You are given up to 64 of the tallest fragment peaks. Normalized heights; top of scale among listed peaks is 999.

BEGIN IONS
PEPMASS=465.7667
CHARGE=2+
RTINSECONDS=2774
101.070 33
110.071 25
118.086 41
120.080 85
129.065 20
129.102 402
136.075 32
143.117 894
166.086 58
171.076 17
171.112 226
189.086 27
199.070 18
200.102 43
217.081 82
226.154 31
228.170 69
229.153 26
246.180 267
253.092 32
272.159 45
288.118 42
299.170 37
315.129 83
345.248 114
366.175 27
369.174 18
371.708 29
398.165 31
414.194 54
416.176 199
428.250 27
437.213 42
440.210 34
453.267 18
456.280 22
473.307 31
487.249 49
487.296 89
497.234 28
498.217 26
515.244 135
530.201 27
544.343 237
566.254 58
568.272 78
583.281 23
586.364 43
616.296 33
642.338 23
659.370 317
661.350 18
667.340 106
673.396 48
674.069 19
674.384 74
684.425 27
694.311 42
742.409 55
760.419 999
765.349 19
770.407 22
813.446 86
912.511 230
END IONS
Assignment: GLTDAQVKV
Estimated probability: 99%
Calculated monoisotopic mass: 929.5182 Da
Error: +0.7 ppm
Explained intensity: 70%
Bond coverage: 7 of 8
Source protein: H2.0-like homeobox protein (HLX, Q14774)
Residues: 314-322
Observed mass: 929.519 Da
Residues whose order the peaks leave open: G1-L2
Fragment assignments: 101.070 (imm. Q), 118.086 (y(1)), 143.117 (a(2)), 171.112 (b(2)), 189.086 (internal TD-28), 199.070 (internal TD-18), 200.102 (internal AQ), 217.081 (internal TD), 228.170 (y(2)-18), 229.153 (y(2)-17), 246.180 (y(2)), 272.159 (b(3)), 288.118 (internal TDA), 299.170 (internal AQV), 315.129 (internal DAQ), 345.248 (y(3)), 369.174 (b(4)-18), 371.708 (y(7)-18^2), 414.194 (internal DAQV), 416.176 (internal TDAQ), 428.250 (y(8)-18^2), 440.210 (b(5)-18), 456.280 (y(4)-17), 473.307 (y(4)), 544.343 (y(5)), 568.272 (b(6)-18), 642.338 (y(6)-17), 659.370 (y(6)), 667.340 (b(7)-18), 742.409 (y(7)-18), 760.419 (y(7)), 813.446 (b(8))

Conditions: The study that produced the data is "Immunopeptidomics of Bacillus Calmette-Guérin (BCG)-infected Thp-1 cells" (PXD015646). Measurement was carried out with no protease digestion. The instrument was Orbitrap Fusion Lumos.